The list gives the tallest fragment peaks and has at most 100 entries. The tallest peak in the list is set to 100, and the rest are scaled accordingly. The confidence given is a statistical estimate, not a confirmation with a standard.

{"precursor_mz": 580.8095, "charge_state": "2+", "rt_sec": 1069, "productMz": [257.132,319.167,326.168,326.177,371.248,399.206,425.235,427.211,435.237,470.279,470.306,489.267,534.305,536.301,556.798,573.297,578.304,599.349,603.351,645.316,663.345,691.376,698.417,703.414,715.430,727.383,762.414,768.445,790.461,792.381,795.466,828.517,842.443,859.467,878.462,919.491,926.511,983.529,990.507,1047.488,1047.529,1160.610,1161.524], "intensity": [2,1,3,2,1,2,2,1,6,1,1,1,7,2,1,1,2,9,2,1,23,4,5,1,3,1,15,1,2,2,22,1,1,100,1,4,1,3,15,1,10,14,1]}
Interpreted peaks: 435.24 = y3; 534.31 = y4; 663.35 = y5; 762.41 = y6; 859.47 = y7; 990.51 = y8; 1047.53 = y9; 399.21 = b4; 470.31 = y4-CH4SO; 599.35 = y5-CH4SO; 698.42 = y6-CH4SO; 795.47 = y7-CH4SO; 842.44 = y7-NH3; 926.51 = y8-CH4SO; 983.53 = y9-CH4SO; 1160.61 = parent; 326.17 = internal PVE; 425.24 = internal PVEV
Possible sequences:
#1 IGMPVEVIM[Oxidation]R	99%
Modifications: oxidation on M9 | Formula: C50H89N13O14S2 | Calculated monoisotopic mass: 1159.6093 Da | Precursor mass error: -4.2 ppm | Intensity explained: 85% | Cleavages seen: 7 of 9 | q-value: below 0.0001 | Protein match: Pyruvate, phosphate dikinase (Amuc_1974, B2UNS1) | Observed mass: 1159.604 Da | Order not fixed by the main ion series: I8-R10

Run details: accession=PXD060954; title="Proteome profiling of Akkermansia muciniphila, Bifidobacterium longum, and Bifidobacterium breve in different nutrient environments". This one is from Akkermansia muciniphila ATCC BAA-835. Recorded for this sample: strain: ATCC BAA-835; treatment: monoculture; medium: BHI base medium; material: cell pellet; time: 24 h. Protein cleavage by trypsin. Mass spectrometer used: timsTOF Pro.